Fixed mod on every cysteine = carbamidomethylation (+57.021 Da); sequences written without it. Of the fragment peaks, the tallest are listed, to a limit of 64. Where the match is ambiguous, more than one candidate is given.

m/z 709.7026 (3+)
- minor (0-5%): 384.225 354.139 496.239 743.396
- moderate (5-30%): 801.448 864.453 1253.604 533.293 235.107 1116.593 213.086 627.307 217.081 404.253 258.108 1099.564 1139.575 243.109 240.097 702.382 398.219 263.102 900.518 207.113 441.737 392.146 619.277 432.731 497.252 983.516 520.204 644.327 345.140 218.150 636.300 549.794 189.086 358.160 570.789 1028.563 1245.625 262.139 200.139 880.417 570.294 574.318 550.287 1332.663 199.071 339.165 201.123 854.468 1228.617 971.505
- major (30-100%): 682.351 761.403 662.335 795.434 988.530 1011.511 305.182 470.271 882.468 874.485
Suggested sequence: ARELPDISEQNLVEEVSAK
Estimated confidence: very high, 99%
Elemental formula: C90H151N25O34; Theoretical neutral mass: 2126.0855 Da; Explained intensity: 83%; Backbone bonds with an ion: 13 of 18; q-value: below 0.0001; Measured neutral mass: 2126.086 Da; Residues whose order the peaks leave open: A1-L4, P5-D6, A18-K19
Annotated peaks: [(189.09, "internal-SE-CO"), (199.07, "internal-SE-H2O"), (200.14, "y2-H2O"), (201.12, "y2-NH3"), (213.09, "internal-PD"), (217.08, "internal-SE"), (218.15, "y2"), (240.10, "internal-EQ-H2O"), (243.11, "internal-QN"), (258.11, "internal-EQ"), (305.18, "y3"), (345.14, "internal-SEQ"), (358.16, "internal-VEE"), (398.22, "b7²⁺"), (404.25, "y4"), (432.73, "b8-H2O²⁺"), (441.74, "b8²⁺"), (470.27, "b4"), (497.25, "b9-H2O²⁺"), (533.29, "y5"), (549.79, "y10-H2O²⁺"), (550.29, "y10-NH3²⁺"), (627.31, "b11²⁺"), (644.33, "y6-H2O"), (662.34, "y6"), (682.35, "b6"), (743.40, "y7-H2O"), (761.40, "y7"), (795.43, "b7"), (854.47, "a8"), (864.45, "b8-H2O"), (874.49, "y8"), (882.47, "b8"), (971.51, "y9-NH3"), (983.52, "a9"), (988.53, "y9"), (1011.51, "b9"), (1099.56, "y10-NH3"), (1116.59, "y10"), (1139.58, "b10"), (1245.63, "y11"), (1253.60, "b11"), (1332.66, "y12")]
Another precursor seems to contribute: DFEQVVQAVQEK (2+), giving b2 263.10, b3 392.15, b4 520.20, y5 574.32, y6 702.38, y7 801.45, y8 900.52

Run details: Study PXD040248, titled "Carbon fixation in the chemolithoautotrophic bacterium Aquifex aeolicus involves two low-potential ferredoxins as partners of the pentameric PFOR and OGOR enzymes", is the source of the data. The sample material stems from Aquifex aeolicus. Sample details: strain: VF5; material: cells; medium: SME mineral medium with H2/CO2 and thiosulfate; time: late exponential phase; extract: soluble fraction. The digestion used trypsin. How were the spectra acquired? On Q Exactive, using HCD.